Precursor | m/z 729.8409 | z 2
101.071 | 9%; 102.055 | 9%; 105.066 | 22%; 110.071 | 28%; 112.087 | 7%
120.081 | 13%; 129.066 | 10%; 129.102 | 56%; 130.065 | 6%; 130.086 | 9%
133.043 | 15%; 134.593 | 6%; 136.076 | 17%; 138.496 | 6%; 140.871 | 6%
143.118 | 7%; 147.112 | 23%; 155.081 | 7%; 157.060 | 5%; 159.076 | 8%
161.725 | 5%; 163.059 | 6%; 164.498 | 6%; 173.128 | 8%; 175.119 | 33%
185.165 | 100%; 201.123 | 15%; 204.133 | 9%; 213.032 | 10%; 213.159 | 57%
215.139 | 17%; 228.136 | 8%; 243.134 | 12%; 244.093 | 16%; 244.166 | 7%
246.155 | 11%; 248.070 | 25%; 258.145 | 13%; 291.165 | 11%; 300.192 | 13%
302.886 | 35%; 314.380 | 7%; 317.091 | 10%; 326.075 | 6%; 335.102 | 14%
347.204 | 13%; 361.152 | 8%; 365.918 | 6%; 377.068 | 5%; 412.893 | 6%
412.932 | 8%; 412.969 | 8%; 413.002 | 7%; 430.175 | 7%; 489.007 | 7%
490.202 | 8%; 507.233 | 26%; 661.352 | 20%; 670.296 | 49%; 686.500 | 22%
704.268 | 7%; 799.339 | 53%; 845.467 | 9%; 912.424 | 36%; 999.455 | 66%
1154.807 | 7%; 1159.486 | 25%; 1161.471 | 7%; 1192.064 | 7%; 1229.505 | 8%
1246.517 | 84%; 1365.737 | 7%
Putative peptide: VLSC[Carbamidomethyl]SLEYC[Carbamidomethyl]TAR (confidence 0.99)
Formula: C60H99N17O21S2
Matched intensity: 59%
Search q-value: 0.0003
From protein: Coiled-coil domain-containing protein 141 (Ccdc141, E9Q8Q6)
Position in protein: 892-903
Neutral mass: 1457.667 Da
Peak assignments:
m/z 175.119: y1
m/z 246.155: y2
m/z 347.204: y3
m/z 507.233: y4
m/z 670.296: y5
m/z 799.339: y6
m/z 912.424: y7
m/z 999.455: y8
m/z 1159.486: y9
m/z 1246.517: y10
m/z 213.159: b2
m/z 300.192: b3
m/z 490.202: y4-NH3
m/z 185.165: a2
m/z 173.128: LS-CO internal
m/z 201.123: LS internal
m/z 215.139: LE-CO internal
m/z 243.134: LE internal
m/z 248.070: SC[Carbamidomethyl] internal
m/z 317.091: SC[Carbamidomethyl]S-H2O internal
m/z 335.102: SC[Carbamidomethyl]S internal
m/z 361.152: LSC[Carbamidomethyl] internal
m/z 102.055: imm E
m/z 112.087: imm R-NH3
m/z 133.043: imm C(cam)
m/z 136.076: imm Y

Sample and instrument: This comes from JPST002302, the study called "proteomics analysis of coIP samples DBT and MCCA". Taxon: Mus musculus. Heart lysates in RIPA buffer immunoprecipitated with anti-DBT, anti-MCCA or IgG on protein G beads; tryptic peptides analysed label-free by nanoLC C18 on Q Exactive HF, positive ESI, data-dependent acquisition. Recorded for this sample: genotype: wild type; treatment: IgG control pull-down. Proteolytic enzyme: trypsin. The experiment used HCD for fragmentation.